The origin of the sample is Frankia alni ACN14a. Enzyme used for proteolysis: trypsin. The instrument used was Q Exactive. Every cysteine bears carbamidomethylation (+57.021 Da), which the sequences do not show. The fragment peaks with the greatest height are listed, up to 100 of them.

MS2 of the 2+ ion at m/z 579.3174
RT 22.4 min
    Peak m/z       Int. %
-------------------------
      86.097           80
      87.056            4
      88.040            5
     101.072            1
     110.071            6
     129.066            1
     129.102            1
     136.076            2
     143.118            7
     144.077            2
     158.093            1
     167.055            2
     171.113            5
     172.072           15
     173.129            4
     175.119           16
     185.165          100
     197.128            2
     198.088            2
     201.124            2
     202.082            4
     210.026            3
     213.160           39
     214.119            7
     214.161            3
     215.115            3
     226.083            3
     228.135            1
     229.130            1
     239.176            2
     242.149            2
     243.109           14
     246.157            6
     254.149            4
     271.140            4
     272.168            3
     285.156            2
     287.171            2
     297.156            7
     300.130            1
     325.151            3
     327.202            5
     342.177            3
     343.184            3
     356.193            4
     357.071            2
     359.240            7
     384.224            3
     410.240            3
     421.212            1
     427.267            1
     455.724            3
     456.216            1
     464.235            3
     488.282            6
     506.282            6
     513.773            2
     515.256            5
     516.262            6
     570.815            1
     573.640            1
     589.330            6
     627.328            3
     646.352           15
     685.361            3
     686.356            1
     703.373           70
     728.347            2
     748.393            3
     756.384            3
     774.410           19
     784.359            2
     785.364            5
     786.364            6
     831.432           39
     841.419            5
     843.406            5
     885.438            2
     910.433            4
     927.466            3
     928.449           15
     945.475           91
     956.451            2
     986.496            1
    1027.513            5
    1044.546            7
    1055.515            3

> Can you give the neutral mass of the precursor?
1156.620 Da = 2 × (m/z − 1.00728).

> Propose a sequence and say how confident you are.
{"IVNGAGGTEIAR": "high, 99%"}

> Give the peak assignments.
imm(L/I) 86.097, imm(N) 87.056, internal-GA-CO 101.072, internal-GA 129.066, internal-NG-CO 144.077, y1-NH3 158.093, internal-NG 172.072, y1 175.119, a2 185.165, b2 213.160, internal-VN 214.119, b2 isotope 214.161, y2-NH3 229.130, internal-NGA 243.109, y2 246.157, internal-VNG 271.140, internal-NGAG 300.130, b3 327.202, internal-VNGA 342.177, y7-H2O++ 343.184, y3 359.240, b4 384.224, y10-H2O++ 464.235, y4 488.282, y11-H2O++ 513.773, y5 589.330, y6 646.352, y7-H2O 685.361, y7 703.373, y8 774.410, y9 831.432, y10-H2O 927.466, y10-NH3 928.449, y10 945.475, y11-NH3 1027.513, y11 1044.546

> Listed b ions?
b2, b3 and b4.

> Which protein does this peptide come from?
Tellurium resistance protein terE (terE, Q0RDE6), residues 131 to 142.